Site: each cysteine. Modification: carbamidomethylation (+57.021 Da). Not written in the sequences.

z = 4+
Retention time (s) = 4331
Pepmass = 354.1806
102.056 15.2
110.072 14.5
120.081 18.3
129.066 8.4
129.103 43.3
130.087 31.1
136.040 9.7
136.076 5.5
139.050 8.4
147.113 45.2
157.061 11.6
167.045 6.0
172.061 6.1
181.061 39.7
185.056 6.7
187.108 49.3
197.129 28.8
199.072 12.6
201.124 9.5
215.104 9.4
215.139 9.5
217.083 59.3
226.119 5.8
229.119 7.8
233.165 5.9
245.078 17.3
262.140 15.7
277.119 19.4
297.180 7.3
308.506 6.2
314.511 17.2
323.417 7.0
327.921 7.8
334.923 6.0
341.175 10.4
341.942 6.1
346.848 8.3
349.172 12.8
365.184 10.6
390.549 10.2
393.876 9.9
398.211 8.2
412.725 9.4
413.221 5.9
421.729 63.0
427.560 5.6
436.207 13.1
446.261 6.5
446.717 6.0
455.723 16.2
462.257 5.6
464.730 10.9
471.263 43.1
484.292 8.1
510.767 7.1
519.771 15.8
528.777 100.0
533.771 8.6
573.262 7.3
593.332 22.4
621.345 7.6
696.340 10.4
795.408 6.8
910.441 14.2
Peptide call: DEIDVLRHSSDK
Conf.: 0.99
Mass error: +2.6 ppm | Matched intensity: 61% | Protein match: Protein Hook homolog 3 (HOOK3, Q86VS8)
Peak identities: imm. E at 102.056, imm. H at 110.072, y1-H2O at 129.103, y1-NH3 at 130.087, y1 at 147.113, internal DV-CO at 187.108, internal ID-CO at 201.124, internal DV at 215.104, a2 at 217.083, internal ID at 229.119, b2 at 245.078, y2 at 262.140, y8+++ at 314.511, y3 at 349.172, y6++ at 365.184, y10+++ at 390.549, y7-H2O++ at 412.725, y7++ at 421.729, y4 at 436.207, y8-H2O++ at 462.257, y8++ at 471.263, internal DVLR at 484.292, y9-H2O++ at 519.771, y9++ at 528.777, y5 at 573.262

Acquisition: Sample species: Homo sapiens. Recorded for this sample: material: colorectal tissue, microdissected cells (FFPE); clinical group: adenoma. Peptides were produced with trypsin as the protease. Tandem mass spectra were obtained by HCD.